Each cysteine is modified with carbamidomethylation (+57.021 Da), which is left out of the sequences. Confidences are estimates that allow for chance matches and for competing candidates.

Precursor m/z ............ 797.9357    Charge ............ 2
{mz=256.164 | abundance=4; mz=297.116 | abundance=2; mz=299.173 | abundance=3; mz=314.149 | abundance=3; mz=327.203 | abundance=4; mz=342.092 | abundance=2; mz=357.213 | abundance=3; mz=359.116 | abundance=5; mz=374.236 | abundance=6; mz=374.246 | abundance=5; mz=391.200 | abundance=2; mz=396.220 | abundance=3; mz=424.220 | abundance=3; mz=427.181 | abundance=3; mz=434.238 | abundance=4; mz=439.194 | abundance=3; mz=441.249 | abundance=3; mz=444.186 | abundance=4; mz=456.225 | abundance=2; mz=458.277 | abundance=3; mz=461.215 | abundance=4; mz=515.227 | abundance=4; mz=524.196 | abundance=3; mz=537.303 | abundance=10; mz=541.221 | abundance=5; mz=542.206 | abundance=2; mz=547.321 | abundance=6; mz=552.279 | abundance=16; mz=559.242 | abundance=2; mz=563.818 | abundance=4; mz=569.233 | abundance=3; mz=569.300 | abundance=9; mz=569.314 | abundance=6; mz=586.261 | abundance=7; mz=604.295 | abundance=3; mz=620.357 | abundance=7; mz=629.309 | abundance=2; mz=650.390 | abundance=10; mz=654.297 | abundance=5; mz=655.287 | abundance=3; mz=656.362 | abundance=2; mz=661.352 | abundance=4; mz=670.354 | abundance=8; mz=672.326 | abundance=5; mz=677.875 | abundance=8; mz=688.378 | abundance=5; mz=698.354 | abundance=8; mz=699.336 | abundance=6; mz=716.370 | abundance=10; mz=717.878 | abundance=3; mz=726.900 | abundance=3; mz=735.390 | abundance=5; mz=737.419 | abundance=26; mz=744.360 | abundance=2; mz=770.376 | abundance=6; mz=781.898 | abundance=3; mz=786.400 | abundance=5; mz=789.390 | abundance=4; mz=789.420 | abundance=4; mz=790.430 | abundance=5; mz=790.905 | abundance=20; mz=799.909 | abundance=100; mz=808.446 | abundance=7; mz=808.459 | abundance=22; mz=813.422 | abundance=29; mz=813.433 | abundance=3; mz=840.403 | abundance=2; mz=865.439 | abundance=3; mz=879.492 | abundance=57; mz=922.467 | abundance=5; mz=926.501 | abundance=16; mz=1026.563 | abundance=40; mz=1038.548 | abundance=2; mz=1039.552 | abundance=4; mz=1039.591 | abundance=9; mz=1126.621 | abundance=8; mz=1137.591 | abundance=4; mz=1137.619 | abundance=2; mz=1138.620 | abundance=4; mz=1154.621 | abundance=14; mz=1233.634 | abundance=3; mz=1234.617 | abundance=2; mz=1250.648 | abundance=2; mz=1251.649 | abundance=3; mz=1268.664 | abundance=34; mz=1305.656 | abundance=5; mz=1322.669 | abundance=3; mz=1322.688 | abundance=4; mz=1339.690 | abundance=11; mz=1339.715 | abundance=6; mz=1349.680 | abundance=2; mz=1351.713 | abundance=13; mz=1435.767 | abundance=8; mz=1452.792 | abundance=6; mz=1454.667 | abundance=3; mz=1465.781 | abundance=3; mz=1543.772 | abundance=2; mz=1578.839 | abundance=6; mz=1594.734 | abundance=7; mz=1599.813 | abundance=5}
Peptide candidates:
1. AAIANQFAASLYNLK | 99%
Molecular formula: C73H115N19O21
Precursor error: +3.4 ppm
Explained intensity: 47%
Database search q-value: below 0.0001
Protein: Bifunctional chorismate mutase/prephenate dehydratase (D1632_09090, A0A3M7LE03)
Location: 145-159
Organism: Chryseobacterium nematophagum
Order not fixed by the main ion series: N13-K15
Peak labels: 256.164 b(3), 299.173 int(IAN), 327.203 b(4), 357.213 y(3)-NH3, 374.236 y(3), 391.200 int(LYN), 396.220 y(7)-NH3^2, 424.220 b(5)-NH3, 441.249 b(5), 461.215 int(ANQF), 537.303 y(4), 552.279 b(6)-NH3, 569.300 b(6), 650.390 y(5), 661.352 y(12)-H2O^2, 670.354 y(12)^2, 688.378 a(7), 698.354 b(7)-H2O, 699.336 b(7)-NH3, 716.370 b(7), 717.878 y(13)-H2O^2, 726.900 y(13)^2, 737.419 y(6), 770.376 b(8)-NH3, 789.420 prec-NH3^2, 808.459 y(7), 879.492 y(8), 1026.563 y(9), 1137.591 y(10)-NH3, 1154.621 y(10), 1250.648 y(11)-H2O, 1251.649 y(11)-NH3, 1268.664 y(11), 1322.669 y(12)-NH3, 1339.690 y(12), 1435.767 y(13)-NH3, 1452.792 y(13)

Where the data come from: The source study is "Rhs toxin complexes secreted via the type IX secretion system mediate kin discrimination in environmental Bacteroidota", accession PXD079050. Sample origin: Chryseobacterium nematophagum. The sample: material: culture supernatant (secreted proteins); time: overnight culture; extract: TCA precipitation. Digestion protease: trypsin. Mass spectrometer used: timsTOF HT.